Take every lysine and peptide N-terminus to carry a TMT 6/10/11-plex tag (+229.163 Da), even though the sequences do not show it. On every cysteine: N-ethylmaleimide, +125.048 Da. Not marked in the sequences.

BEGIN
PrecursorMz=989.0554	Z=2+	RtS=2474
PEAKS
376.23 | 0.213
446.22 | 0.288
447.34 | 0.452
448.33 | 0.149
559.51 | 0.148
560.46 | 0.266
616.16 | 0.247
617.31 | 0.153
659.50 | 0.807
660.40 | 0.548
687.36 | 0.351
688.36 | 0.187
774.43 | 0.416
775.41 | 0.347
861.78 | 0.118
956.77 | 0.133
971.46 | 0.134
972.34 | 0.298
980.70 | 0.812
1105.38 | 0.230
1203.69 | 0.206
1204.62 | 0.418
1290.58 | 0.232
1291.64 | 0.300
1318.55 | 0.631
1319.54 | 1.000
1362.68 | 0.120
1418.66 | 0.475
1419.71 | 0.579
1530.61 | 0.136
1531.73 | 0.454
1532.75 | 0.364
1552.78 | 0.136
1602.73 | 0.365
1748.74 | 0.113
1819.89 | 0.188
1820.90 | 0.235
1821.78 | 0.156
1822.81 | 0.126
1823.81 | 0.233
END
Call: SELGASSENVDVIAK
Confidence: almost certain, 99%
Mods: only the fixed ones
Formula: C79[13C]8H147N19[15N]2O30
Theoretical neutral mass: 1976.0832 Da
Precursor error: +6.6 ppm
Explained intensity: 48%
Protein's organism: Mus musculus
Order not fixed by the main ion series: S1-E2, S7-D11
Identified fragments: {"376.23": "y1+", "446.22": "b2+", "447.34": "y2+", "448.33": "y2+ 13C", "560.46": "y3+", "616.16": "b4+", "659.50": "y4+", "687.36": "b5+", "688.36": "b5+ 13C", "774.43": "y5+ or b6+", "972.34": "b8-H2O+", "1203.69": "y9+", "1290.58": "y10+", "1318.55": "b11+", "1418.66": "y12+", "1530.61": "b13+", "1531.73": "y13+", "1532.75": "y13+ 13C"}

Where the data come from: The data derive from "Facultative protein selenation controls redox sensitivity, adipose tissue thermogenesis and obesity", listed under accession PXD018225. Species sampled: Mus musculus. The digesting enzyme was trypsin. Peptides were fragmented with CID and the spectra were recorded on LTQ Orbitrap Velos. Low-resolution MS/MS; allow 0.5 m/z on fragment masses.